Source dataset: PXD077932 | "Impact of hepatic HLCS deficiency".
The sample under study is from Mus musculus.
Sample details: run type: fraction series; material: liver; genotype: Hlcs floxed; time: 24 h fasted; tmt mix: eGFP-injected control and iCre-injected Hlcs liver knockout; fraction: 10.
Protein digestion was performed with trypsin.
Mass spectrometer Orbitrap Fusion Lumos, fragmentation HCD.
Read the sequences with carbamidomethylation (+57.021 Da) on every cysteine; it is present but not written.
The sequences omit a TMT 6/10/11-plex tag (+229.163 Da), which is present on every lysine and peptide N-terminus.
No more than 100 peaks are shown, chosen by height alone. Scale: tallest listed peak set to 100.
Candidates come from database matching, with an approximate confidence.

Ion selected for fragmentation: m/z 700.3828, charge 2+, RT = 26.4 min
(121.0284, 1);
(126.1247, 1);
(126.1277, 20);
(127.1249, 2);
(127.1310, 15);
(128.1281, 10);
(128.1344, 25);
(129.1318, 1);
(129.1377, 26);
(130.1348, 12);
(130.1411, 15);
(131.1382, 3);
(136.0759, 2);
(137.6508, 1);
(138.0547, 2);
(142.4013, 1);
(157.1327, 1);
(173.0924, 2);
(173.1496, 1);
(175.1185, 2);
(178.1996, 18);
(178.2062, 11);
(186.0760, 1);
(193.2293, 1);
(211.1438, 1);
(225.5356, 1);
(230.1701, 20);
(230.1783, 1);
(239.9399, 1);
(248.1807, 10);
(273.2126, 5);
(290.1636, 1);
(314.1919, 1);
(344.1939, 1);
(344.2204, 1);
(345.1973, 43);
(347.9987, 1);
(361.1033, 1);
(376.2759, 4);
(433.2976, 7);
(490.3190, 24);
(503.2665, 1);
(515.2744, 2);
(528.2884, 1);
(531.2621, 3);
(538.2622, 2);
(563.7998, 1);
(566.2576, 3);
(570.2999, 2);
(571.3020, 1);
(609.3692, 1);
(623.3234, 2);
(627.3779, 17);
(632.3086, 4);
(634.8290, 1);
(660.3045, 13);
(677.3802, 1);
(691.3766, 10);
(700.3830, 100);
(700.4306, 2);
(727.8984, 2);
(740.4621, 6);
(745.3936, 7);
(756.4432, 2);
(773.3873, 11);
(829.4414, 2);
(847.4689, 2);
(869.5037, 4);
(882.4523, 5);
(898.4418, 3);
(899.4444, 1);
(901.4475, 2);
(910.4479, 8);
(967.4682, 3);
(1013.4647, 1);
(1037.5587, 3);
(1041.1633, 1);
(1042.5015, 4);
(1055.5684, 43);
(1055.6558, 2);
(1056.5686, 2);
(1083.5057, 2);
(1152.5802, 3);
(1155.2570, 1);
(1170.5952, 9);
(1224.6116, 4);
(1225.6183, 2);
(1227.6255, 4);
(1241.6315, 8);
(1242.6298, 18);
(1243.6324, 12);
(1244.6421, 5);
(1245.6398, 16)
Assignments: [(700.38, "precursor++"), (345.20, "b1"), (1055.57, "y8"), (129.14, "reporter ion"), (128.13, "reporter ion"), (490.32, "y3"), (230.17, "intact tag"), (126.13, "reporter ion"), (627.38, "y4"), (127.13, "reporter ion"), (130.14, "reporter ion"), (660.30, "b4"), (130.13, "reporter ion"), (773.39, "b5"), (128.13, "reporter ion"), (691.38, "precursor-H2O++"), (910.45, "b6"), (745.39, "a5"), (433.30, "y2"), (740.46, "y5"), (882.45, "a6"), (376.28, "y1"), (632.31, "a4"), (869.50, "y6"), (1037.56, "y8-H2O"), (967.47, "b7"), (131.14, "reporter ion"), (531.26, "b3"), (1056.57, "y8 13C"), (127.12, "reporter ion"), (503.27, "a3"), (609.37, "y4-H2O"), (528.29, "y8++"), (314.19, "y4++"), (126.12, "reporter ion"), (129.13, "reporter ion")]
Peptide matches: {"N[+0.9840]GEELHGGK": 0.99}
Modifications: deamidation on N1; Chemical formula: C54[13C]8H100N14[15N]2O20; Backbone bonds with an ion: 7 of 8; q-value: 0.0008; Observed mass: 1398.751 Da; Order not shown by the fragments: G2-E3